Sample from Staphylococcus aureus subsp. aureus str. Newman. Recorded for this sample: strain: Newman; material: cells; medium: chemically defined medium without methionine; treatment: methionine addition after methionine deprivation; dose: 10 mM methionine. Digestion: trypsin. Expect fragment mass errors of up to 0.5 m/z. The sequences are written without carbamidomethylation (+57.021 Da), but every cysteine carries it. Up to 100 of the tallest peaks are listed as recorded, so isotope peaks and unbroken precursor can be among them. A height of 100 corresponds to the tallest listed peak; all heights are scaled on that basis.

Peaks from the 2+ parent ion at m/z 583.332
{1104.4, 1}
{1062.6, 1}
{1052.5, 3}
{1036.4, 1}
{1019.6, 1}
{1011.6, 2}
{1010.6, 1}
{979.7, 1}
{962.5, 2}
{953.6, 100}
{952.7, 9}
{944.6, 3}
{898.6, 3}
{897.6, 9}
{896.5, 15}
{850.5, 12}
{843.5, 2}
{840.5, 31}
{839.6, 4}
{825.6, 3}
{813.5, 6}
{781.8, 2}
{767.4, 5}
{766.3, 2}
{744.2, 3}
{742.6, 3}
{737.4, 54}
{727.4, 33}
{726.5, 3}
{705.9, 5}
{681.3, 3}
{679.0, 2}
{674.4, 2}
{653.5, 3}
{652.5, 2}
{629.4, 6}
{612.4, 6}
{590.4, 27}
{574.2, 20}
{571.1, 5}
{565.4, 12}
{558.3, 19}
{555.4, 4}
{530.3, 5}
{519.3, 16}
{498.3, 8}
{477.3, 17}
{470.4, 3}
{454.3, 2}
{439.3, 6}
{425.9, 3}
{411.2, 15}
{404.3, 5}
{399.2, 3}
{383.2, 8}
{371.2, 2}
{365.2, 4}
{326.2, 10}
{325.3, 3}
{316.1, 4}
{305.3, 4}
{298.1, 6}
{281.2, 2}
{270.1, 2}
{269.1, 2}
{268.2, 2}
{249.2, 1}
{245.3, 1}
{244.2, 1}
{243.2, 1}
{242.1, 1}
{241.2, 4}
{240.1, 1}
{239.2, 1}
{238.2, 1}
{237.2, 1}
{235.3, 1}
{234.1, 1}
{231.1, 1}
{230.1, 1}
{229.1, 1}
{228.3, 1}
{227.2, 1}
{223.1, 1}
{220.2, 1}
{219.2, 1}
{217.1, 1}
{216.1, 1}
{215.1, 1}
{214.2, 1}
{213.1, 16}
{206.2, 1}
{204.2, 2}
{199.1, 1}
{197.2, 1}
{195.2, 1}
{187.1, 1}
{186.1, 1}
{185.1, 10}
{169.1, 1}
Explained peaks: y3+ +EDK[+8.0142] at 399.2, y4+ +V at 498.3, y5+ +N at 612.4, y6+ +D at 727.4, y7+ +L at 840.5, y8+ +L at 953.6, y8++ at 477.3, y9+ +V at 1052.5, b2+ +IV at 213.1, b3+ +L at 326.2, b4+ +L at 439.3, b7+ +DNV at 767.4, b8+ +E at 896.5, b9+ +D at 1011.6, a2+ at 185.1, prec-H2O++ at 574.2, b8+ iso1 at 897.6
Possible sequences:
1. IVLLDNVEDK[+8.0142]: 0.99
Modified residues: a heavy SILAC label on K10; Elemental formula: C45[13C]6H88N10[15N]2O18; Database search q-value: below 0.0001; Protein match: Staphylococcal tandem lipoprotein (lpl9nm, A0A0H3K710); Observed mass: 1164.649 Da; Order taken from the database: none